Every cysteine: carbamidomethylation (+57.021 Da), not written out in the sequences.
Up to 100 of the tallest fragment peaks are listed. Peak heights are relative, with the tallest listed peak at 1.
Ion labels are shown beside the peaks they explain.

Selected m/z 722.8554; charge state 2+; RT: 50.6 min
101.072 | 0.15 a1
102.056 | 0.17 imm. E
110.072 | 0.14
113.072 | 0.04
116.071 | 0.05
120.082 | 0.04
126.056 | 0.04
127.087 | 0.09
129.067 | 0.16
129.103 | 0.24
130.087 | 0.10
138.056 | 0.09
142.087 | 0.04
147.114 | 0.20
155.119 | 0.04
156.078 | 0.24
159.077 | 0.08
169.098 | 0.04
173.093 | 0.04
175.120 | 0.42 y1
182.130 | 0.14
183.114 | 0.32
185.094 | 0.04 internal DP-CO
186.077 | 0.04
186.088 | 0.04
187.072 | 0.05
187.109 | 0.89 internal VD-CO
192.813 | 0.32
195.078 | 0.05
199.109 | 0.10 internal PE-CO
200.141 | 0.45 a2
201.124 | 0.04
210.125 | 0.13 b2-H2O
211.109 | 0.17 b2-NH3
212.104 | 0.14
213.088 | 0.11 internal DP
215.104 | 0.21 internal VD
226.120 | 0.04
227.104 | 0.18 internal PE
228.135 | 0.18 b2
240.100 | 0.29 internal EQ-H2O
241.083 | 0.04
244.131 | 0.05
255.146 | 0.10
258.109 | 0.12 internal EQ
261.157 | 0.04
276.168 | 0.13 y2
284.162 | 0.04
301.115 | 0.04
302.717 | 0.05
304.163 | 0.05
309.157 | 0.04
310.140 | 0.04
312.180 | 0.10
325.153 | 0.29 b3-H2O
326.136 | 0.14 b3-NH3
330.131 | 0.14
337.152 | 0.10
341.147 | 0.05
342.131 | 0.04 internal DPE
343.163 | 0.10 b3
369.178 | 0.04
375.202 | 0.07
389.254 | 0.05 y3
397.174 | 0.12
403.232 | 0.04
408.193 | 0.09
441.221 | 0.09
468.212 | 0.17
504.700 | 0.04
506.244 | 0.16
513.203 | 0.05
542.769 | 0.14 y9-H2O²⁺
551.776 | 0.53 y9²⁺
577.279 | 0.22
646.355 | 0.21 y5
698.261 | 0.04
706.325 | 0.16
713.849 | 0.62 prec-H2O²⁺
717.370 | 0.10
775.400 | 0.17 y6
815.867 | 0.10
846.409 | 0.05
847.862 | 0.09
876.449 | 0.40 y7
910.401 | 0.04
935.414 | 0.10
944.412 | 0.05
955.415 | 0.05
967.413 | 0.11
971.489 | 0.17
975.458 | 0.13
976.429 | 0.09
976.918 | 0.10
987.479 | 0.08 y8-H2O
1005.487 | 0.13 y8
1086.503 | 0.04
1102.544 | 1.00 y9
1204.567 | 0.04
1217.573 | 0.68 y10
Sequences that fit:
- QVDPETEQEITR [99%]
Chemical formula: C59H97N17O25
Theoretical neutral mass: 1443.6842 Da
Precursor mass error: +8.4 ppm
Precursor neutral mass: 1443.696 Da
Order taken from the database: Q1-V2, Q8-E9

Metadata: The sample was prepared from Homo sapiens. Recorded for this sample: material: saliva; clinical group: healthy; fraction: 6. The fragments were produced by HCD.